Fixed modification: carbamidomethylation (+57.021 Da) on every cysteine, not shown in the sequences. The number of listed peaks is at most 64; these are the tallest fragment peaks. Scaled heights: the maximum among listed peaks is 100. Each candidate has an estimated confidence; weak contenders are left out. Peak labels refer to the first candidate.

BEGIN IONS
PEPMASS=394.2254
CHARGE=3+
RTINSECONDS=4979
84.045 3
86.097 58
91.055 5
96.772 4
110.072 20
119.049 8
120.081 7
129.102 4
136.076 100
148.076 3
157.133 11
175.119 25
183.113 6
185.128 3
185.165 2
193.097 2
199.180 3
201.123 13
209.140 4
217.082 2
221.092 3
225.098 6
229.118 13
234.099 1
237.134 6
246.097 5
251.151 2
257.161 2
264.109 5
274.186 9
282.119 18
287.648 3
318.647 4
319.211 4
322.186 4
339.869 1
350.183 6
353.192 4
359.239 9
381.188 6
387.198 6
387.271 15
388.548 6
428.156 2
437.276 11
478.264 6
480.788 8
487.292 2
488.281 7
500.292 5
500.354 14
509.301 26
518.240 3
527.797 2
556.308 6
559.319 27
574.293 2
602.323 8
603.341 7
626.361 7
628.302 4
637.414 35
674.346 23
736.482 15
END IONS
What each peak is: 175.119 [y_1+ +R]; 274.186 [y_2+ +V]; 387.271 [y_3+ +I]; 500.354 [y_4+ +L]; 637.414 [y_5+ +H]; 319.211 [y_5++]; 736.482 [y_6+ +V]; 437.276 [y_7++ +H]; 480.788 [y_8++ +S]; 509.301 [y_9++ +G]; 339.869 [y_9+++]; 221.092 [b_2+ +YG]; 257.161 [y_2-NH3+]; 500.292 [y_9-H2O++]; 193.097 [a_2+]; 388.548 [precursor-NH3+++]; 209.140 [int HV-CO]; 225.098 [int SH]; 237.134 [int HV]; 251.151 [int HL]; 264.109 [int GSH-H2O]; 282.119 [int GSH]; 381.188 [int GSHV]; 86.097 [imm(L/I)]; 110.072 [imm(H)]; 136.076 [imm(Y)]
Peptide: YGSHVHLIVR, probability 99%
PTMs: none; Matched intensity: 63%; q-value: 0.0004; Observed mass: 1179.654 Da; Order not fixed by the main ion series: none

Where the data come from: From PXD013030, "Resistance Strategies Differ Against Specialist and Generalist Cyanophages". The sample: organism: Synechococcus; treatment: cyanophage infection. Proteins were cut into peptides with trypsin. These are HCD spectra acquired on Q Exactive.